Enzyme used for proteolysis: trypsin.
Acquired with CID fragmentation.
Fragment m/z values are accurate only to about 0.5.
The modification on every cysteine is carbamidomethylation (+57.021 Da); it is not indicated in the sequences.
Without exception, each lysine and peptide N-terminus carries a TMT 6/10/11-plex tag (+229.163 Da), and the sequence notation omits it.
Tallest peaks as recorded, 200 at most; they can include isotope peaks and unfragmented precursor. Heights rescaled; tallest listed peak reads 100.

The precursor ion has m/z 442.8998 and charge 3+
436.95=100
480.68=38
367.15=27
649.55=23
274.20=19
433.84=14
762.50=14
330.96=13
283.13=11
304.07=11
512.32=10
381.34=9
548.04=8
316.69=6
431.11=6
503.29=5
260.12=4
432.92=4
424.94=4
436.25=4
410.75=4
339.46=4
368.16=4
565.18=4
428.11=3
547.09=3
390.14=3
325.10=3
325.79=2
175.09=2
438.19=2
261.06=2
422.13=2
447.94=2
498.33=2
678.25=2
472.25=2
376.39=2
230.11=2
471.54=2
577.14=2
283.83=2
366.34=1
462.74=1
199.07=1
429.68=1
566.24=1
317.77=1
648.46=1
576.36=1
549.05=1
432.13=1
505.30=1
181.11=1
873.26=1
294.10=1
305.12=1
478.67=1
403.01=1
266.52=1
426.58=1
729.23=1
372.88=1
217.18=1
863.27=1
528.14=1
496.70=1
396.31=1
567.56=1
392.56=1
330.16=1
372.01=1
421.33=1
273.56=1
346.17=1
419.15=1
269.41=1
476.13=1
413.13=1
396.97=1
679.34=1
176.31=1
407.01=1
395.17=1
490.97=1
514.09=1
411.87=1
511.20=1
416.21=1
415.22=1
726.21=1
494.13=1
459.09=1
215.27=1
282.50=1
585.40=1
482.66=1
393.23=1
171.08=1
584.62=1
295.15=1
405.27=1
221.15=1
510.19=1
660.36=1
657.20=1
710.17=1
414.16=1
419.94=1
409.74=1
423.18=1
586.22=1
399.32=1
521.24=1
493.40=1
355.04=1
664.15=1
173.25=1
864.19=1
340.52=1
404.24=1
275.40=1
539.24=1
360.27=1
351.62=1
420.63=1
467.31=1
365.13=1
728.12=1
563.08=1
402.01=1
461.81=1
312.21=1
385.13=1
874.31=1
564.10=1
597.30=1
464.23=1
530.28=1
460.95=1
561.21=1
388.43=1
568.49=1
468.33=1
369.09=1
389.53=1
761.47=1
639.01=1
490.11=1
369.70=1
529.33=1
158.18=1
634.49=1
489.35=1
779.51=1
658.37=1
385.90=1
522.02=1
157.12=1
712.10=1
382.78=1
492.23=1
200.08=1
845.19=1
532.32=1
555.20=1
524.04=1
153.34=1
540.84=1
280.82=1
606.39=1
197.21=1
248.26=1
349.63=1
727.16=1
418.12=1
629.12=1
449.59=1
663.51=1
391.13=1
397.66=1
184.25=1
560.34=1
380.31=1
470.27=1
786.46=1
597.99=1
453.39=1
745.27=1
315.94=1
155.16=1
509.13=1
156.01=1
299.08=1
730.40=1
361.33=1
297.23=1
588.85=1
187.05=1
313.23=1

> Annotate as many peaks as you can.
175.09: y1
304.07: y2
548.04: y4
325.10: y5++
762.50: y6
480.68: y8++
367.15: b1
565.18: b3
283.13: b3++
390.14: b5++
512.32: b7++
330.96: b4-H2O++
503.29: b7-H2O++
436.25: a2
274.20: b3-H2O++ or y4++
381.34: b5-H2O++ or y6++
436.95: precursor-H2O+++
368.16: b1 M+1
549.05: y4 M+1
566.24: b3 M+1

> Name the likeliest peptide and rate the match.
HPTITDEER
Est. probability: 0.99

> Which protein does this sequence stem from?
Vesicular glutamate transporter 2 (SLC17A6, Q9P2U8, Homo sapiens), residues 271 to 279 (shared; other genes: 1).

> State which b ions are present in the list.
b1, b3, b5 and b7.

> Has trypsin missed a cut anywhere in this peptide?
There are none.